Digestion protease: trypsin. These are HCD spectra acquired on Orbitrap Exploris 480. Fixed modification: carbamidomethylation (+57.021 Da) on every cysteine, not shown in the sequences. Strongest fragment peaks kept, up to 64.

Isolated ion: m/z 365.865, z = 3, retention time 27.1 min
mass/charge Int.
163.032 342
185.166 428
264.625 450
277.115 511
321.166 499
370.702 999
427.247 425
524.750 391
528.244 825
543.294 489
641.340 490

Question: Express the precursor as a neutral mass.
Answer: 1094.573 Da. Working: subtract the proton mass 1.00728 from the m/z, then multiply by 3.

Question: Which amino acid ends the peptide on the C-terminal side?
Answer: K, that is, lysine.

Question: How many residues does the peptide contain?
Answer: It contains 9 residues.

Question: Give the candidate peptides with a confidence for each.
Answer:
1. NQIVLHEDK [0.98]

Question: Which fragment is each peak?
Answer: 264.625: y4++, 321.166: y5++, 370.702: y6++, 427.247: y7++, 528.244: y4

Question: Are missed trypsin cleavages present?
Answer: None were missed.

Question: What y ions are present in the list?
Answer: y4, y5, y6 and y7.

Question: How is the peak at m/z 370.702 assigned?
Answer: Peak at m/z 370.702, assigned y6++: the last 6 residues (VLHEDK), charge 2+.